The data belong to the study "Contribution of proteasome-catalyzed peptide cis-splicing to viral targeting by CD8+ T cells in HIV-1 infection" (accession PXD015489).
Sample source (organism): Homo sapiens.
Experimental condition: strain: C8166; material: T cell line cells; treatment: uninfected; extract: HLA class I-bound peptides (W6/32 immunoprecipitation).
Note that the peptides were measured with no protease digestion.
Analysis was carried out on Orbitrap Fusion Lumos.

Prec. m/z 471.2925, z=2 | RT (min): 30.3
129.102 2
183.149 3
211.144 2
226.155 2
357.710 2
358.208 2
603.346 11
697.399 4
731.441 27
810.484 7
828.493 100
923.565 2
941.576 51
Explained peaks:
ion	m/z
a_2	183.149
b_2	211.144
int PK	226.155
y_6-NH3^2+	357.710
y_5	603.346
int PKSRVE	697.399
y_6	731.441
b_7	810.484
y_7	828.493
precursor	941.576
Putative peptide: LPKSRVEL
Certainty: high
Modifications: none; Chemical formula: C42H76N12O12; Calculated monoisotopic mass: 940.5706 Da; Bond coverage: 4 of 7; Organism: Homo sapiens; Observed mass: 940.570 Da; Stretches of unproven order: S4-E7